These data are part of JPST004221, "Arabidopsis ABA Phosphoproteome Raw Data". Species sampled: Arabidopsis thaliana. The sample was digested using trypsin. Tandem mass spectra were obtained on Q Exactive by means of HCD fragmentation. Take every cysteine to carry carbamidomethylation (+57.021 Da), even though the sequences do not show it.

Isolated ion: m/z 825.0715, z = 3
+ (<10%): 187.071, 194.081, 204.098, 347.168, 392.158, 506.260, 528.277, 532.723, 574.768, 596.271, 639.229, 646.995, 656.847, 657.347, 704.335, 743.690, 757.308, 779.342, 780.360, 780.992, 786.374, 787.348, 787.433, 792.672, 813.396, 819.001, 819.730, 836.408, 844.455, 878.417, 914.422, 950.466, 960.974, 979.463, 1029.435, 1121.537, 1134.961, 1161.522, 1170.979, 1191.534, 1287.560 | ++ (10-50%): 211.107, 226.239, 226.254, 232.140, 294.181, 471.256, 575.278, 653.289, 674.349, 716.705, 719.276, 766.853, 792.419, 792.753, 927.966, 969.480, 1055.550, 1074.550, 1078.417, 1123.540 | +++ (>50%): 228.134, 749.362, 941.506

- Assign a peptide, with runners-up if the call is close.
  VQPLT[Phospho]PSKDDEKNPGLVEVDGR (strong, 95%)

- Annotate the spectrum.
  749.362 [y20+++], 941.506 [y9+], 228.134 [b2+], 1123.540 [y20++], 1074.550 [y20-H3PO4++], 232.140 [y2+], 927.966 [y17++], 471.256 [y9++], 792.753 [prec-H3PO4+++ isotope], 674.349 [y6+], 211.107 [b2-NH3+], 1055.550 [y10+], 766.853 [b13++], 575.278 [y5+], 969.480 [y18-H3PO4++], 792.419 [prec-H3PO4+++], 844.455 [y8+], 528.277 [y10++], 392.158 [int. PLT[Phospho]], 657.347 [y12++ isotope], 1121.537 [b20++], 787.433 [y7+], 656.847 [y12++], 1161.522 [b10+], 347.168 [y3+], 704.335 [int. PLT[Phospho]PSK]